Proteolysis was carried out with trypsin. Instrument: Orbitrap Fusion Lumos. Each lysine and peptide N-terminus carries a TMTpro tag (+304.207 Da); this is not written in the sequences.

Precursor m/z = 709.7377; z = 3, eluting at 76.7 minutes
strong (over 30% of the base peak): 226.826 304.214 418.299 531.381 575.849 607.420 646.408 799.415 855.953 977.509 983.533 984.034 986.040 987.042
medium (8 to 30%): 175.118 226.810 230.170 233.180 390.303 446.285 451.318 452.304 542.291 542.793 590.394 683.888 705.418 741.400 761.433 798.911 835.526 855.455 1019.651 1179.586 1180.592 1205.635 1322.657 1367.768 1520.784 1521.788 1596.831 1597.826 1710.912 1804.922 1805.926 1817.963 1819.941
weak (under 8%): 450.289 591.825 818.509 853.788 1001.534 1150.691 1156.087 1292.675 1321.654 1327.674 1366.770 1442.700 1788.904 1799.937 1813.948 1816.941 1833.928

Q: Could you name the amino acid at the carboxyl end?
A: It is arginine (R).

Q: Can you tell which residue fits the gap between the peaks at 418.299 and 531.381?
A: The step is 113.082; leucine or isoleucine (L/I) has residue mass 113.084 and matches it.

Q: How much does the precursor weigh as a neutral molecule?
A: 2126.191 Da, obtained as 3 × (m/z − 1.00728).

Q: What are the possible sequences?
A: LLN[Deamidated]DTDMAIIDKR - 99%

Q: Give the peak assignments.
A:
304.214	y2²⁺
607.420	y2
418.299	b1
575.849	y7²⁺
977.509	b6
531.381	b2
855.953	y12²⁺ iso1
799.415	y11²⁺ iso1
646.408	b3
741.400	y10²⁺
798.911	y11²⁺
683.888	y9²⁺
175.118	y1
761.433	b4
855.455	y12²⁺
390.303	a1
1596.831	y11
705.418	y3-NH3
1367.768	y9 iso1
1520.784	b11
1019.651	y6
1179.586	b8
835.526	y4
590.394	y2-NH3
1150.691	y7
1366.770	y9
818.509	y4-NH3
1292.675	b9

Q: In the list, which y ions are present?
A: y1, y2, y4, y6, y7, y9, y10, y11 and y12.

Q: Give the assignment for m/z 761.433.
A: The peak at m/z 761.433 comes from b4, that is, the first 4 residues (LLND), charge 1+.

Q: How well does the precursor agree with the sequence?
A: By calculation the m/z is 709.7374, which means an error of +0.5 ppm.